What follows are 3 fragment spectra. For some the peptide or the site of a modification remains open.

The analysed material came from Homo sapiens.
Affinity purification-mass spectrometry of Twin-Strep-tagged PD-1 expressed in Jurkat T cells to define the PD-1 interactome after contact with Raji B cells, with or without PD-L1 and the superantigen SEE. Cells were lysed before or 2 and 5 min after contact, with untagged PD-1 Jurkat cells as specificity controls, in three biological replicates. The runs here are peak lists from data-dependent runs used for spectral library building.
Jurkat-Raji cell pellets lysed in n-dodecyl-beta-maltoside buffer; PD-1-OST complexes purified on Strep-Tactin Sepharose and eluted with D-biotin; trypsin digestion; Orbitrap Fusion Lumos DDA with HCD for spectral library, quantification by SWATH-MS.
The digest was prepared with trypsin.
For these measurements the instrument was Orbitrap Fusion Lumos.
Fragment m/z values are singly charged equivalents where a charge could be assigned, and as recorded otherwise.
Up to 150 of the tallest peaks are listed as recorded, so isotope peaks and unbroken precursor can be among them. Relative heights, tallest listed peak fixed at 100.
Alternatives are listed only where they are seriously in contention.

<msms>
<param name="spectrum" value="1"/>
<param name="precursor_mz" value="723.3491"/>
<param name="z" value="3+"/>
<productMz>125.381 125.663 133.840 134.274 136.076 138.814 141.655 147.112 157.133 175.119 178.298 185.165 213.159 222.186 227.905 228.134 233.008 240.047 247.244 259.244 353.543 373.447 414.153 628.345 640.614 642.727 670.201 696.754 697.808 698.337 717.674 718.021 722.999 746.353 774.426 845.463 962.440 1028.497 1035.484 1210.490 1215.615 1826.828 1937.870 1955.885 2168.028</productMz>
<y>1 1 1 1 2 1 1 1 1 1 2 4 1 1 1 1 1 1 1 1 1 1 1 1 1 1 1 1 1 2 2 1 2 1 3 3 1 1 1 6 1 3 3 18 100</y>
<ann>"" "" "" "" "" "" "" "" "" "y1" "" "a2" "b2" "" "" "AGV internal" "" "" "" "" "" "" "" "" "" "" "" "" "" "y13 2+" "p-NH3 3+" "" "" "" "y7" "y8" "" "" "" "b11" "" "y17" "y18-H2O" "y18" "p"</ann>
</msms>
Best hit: VIESTQDLGNDLAGVMALQR plus a calcium ion in place of two protons (+37.947 Da), site not determined [40%]

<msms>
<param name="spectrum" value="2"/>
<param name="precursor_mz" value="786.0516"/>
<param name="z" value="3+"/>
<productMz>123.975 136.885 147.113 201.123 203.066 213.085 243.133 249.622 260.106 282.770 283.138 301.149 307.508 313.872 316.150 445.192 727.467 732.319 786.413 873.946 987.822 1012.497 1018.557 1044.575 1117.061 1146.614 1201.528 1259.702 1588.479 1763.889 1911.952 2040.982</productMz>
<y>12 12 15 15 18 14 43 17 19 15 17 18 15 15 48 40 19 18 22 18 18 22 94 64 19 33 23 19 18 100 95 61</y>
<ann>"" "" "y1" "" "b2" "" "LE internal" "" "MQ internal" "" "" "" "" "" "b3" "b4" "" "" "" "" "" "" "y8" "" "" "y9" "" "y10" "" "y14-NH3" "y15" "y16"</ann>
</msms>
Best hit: SDLEMQYETLQEELM(+57.02)ALKK [20%]; else SDLEMQYETLQEELMALK(+57.02)K [5%]; else SDLEMQYETLQE(+57.02)ELMALKK [5%]; else SDLEMQYETLQEE(+57.02)LMALKK [5%]

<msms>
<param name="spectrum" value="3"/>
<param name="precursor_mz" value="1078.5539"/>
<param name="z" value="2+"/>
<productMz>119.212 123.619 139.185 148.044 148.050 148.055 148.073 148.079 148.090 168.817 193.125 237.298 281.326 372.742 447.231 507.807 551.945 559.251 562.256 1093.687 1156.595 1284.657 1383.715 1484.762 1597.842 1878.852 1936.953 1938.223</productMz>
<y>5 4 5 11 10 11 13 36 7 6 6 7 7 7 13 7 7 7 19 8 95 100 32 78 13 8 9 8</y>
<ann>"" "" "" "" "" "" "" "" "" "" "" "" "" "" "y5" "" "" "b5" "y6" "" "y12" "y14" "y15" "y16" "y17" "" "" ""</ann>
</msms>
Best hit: IMDQAITVGAPVIGLN(+0.98)DSGGAR [85%]
Modifications: deamidation on N16 | Cleavages seen: 7 of 21 | From protein: Propionyl-CoA carboxylase beta chain, mitochondrial (PCCB, P05166) | Residues the ladder does not order: I1-A5, G9-A10, P11-N16, S18-R22